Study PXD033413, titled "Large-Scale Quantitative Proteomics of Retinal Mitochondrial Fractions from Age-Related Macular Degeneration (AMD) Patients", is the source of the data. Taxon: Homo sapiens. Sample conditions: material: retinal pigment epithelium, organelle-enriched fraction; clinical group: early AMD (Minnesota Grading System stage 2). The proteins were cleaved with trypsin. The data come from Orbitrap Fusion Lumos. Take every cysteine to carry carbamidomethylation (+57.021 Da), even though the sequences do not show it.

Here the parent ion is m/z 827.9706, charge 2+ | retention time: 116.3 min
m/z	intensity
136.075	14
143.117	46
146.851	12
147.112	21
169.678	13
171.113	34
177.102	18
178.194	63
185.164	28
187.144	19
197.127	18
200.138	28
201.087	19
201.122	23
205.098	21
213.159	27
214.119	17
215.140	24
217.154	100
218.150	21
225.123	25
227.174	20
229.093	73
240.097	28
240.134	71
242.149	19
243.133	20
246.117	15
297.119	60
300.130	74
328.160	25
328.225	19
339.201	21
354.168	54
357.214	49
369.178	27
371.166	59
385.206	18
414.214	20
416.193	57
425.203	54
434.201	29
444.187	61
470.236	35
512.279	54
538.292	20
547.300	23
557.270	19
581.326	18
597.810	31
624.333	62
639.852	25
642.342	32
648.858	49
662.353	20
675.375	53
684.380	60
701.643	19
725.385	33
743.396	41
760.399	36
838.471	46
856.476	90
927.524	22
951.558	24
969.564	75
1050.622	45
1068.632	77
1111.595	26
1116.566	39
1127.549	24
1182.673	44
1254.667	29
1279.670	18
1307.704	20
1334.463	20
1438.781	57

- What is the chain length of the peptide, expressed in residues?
  Residues: 16.

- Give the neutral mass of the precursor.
  1653.927 Da, i.e. (m/z − 1.00728) × 2.

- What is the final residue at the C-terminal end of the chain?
  Residue: valine (V).

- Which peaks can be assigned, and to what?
  217.154 (y2), 240.134 (b2-H2O), 242.149 (internal AAV), 300.130 (internal NNA), 328.160 (internal VNN), 328.225 (internal ITI), 339.201 (b3-H2O), 357.214 (b3), 371.166 (internal NNAA), 385.206 (internal VGDI), 624.333 (b6-H2O), 639.852 (b12-H2O(2+)), 642.342 (b6), 648.858 (b12(2+)), 675.375 (b13-H2O(2+)), 684.380 (b13(2+)), 725.385 (b7-H2O), 743.396 (b7), 838.471 (b8-H2O), 856.476 (b8), 951.558 (b9-H2O), 969.564 (b9), 1050.622 (b10-H2O), 1068.632 (b10), 1182.673 (b11), 1279.670 (b12-NH3), 1438.781 (b14)

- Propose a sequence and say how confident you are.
  1. EKVGDITILVNNAAVV | very strong